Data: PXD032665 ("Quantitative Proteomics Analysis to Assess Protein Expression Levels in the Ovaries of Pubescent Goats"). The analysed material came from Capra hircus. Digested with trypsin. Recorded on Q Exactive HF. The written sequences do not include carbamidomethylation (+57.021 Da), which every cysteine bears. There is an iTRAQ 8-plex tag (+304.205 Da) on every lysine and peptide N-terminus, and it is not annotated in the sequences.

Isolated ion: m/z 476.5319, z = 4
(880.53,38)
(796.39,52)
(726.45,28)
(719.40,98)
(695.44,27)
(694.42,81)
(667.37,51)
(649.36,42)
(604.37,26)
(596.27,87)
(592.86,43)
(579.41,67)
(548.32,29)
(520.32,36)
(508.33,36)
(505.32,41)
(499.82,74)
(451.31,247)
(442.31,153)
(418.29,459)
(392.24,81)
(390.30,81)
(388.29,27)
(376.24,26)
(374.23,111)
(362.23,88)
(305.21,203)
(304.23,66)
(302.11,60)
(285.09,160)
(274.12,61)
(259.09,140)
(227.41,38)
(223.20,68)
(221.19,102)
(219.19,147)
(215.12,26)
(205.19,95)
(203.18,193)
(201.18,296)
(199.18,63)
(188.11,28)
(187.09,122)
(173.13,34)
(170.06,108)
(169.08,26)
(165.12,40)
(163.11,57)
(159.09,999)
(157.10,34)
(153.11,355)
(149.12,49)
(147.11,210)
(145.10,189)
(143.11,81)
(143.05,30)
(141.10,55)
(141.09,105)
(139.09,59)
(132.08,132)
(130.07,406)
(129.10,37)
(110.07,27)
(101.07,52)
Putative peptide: LWDWDKK, probability 0.99
Theoretical neutral mass: 1902.1131 Da
Explained intensity: 31%
Order not fixed by the main ion series: none
Assignments: {"y1": 451.31, "y2 2+": 442.31, "y3 2+": 499.82, "y4 2+": 592.86, "b1": 418.29, "b2": 604.37, "b3": 719.40, "a1": 390.30, "Imm-W": 159.09}